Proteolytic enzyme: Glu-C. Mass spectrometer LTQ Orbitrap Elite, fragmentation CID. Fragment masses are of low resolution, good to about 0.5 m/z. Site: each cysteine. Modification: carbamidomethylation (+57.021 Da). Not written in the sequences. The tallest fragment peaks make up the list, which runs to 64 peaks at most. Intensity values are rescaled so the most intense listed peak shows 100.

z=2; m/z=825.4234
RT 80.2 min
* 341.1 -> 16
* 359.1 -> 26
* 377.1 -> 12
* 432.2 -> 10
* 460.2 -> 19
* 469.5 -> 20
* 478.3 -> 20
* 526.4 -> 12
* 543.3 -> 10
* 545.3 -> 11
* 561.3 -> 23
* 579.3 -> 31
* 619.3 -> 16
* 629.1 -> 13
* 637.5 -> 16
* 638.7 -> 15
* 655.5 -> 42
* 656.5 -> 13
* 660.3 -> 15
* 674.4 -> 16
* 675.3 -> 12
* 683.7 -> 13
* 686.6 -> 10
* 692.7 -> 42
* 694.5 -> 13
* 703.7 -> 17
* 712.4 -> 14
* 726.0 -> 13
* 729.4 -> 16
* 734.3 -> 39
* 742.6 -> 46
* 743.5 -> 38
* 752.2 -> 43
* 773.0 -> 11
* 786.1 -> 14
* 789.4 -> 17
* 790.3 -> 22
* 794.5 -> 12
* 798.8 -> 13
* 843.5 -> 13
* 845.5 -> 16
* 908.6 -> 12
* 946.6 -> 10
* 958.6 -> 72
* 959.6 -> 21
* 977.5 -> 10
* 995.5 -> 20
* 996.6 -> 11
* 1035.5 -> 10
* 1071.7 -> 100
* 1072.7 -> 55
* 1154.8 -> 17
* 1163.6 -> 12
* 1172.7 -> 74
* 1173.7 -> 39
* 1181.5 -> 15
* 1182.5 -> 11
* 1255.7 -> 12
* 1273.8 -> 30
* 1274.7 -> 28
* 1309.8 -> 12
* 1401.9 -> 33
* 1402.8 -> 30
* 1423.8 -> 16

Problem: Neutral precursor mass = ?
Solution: 1648.832 Da, where the mass equals 2 times (m/z − 1.00728).

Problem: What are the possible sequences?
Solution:
#1 ILNKWSTDLTTQTE: 0.99

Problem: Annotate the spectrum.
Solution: y3 377.1 | b4 469.5 | y4 478.3 | y5-H2O 561.3 | y5 579.3 | b5-H2O 637.5 | b5 655.5 | b5+i 656.5 | y6-H2O 674.4 | y12²⁺ 712.4 | b6 742.6 | b13²⁺ 752.2 | y7-H2O 789.4 | b7 843.5 | y8 908.6 | b8 958.6 | b8+i 959.6 | y9 995.5 | y9+i 996.6 | b9 1071.7 | b9+i 1072.7 | b10-H2O 1154.8 | y10-H2O 1163.6 | b10 1172.7 | b10+i 1173.7 | y10 1181.5 | y10+i 1182.5 | b11-H2O 1255.7 | b11 1273.8 | b11+i 1274.7 | y11 1309.8 | b12 1401.9 | b12+i 1402.8 | y12 1423.8

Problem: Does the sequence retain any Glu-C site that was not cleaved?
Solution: Zero missed sites.

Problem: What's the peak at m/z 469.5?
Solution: The ion b4 accounts for m/z 469.5: the first 4 residues (ILNK), charge 1+.